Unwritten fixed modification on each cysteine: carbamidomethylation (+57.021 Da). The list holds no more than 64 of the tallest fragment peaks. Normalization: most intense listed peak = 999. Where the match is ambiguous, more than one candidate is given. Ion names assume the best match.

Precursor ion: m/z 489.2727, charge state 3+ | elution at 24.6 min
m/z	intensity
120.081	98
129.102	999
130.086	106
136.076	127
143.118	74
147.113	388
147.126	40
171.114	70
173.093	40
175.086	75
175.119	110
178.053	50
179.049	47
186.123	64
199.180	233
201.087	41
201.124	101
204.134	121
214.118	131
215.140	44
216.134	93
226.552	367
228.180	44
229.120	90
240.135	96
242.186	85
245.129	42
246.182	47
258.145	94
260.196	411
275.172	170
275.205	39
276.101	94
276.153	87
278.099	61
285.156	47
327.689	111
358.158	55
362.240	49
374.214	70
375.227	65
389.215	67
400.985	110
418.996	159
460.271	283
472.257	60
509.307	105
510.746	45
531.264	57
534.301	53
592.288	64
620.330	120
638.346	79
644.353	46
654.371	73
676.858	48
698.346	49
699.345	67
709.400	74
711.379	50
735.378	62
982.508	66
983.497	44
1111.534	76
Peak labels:
y1 +K: 147.11
y2 +K: 275.21
y3 +S: 362.24
y4 +F: 509.31
y5 +E: 638.35
y6 +A: 709.40
y8 +AW(+15.99): 982.51
y9 +E: 1111.53
y10^2+ +K: 620.33
y11^2+ +I: 676.86
y1-18: 129.10
y1-17: 130.09
a2: 199.18
imm. F: 120.08
What it could be:
* IIKEAW(+15.99)AEFSKK (prob. 0.70)
Neutral mass: 1464.796 Da

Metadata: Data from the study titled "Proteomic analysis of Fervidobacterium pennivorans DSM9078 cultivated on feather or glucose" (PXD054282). The sample is from Fervidobacterium pennivorans DSM 9078. Sample conditions: strain: DSM 9078; genome: CP003260. The enzyme used for digestion was trypsin. These spectra were measured on Orbitrap Exploris 480.